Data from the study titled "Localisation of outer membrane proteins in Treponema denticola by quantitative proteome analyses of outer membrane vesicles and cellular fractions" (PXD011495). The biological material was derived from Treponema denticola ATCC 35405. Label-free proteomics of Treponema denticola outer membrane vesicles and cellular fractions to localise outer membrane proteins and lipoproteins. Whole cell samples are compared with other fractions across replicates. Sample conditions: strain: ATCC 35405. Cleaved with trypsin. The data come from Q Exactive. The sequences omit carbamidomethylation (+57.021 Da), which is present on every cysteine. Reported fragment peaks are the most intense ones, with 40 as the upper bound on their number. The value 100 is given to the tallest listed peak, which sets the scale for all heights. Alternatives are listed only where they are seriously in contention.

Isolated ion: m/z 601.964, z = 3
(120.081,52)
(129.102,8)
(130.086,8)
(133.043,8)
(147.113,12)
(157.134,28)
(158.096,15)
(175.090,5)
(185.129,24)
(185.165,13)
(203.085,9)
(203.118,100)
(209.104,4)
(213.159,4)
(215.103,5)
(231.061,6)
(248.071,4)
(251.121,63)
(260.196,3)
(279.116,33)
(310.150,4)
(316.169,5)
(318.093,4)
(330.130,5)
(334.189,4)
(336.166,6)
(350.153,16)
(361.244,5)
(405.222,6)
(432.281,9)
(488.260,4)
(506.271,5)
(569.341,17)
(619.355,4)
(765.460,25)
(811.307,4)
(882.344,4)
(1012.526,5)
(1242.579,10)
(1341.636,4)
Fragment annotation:
y1 147.113
y2 260.196
y3 361.244
y4 432.281
y5 569.341
y7 765.460
y9 1012.526
y11 1242.579
y12 1341.636
b2 279.116
b3 350.153
y1-H2O 129.102
y1-NH3 130.086
a2 251.121
internal-AL-CO 157.134
internal-MA-CO 175.090
internal-AL 185.129
internal-LV-CO 185.165
internal-MA 203.085
internal-HA 209.104
internal-LV 213.159
internal-VD 215.103
internal-DD 231.061
internal-SC 248.071
internal-HAT 310.150
internal-MAL 316.169
internal-DDS 318.093
internal-VDD 330.130
internal-PVH 334.189
internal-PVHA 405.222
internal-PVHAT 506.271
internal-PVHATI 619.355
imm(F) 120.081
imm(C(cam)) 133.043
Best match: FMALVDDSCPVHATIK [secure, 99%]
Modified residues: only the fixed ones; Calculated monoisotopic mass: 1802.8695 Da; Backbone bonds with an ion: 11 of 15; Observed mass: 1802.870 Da; Order not shown by the fragments: F1-M2, S8-C9, P10-V11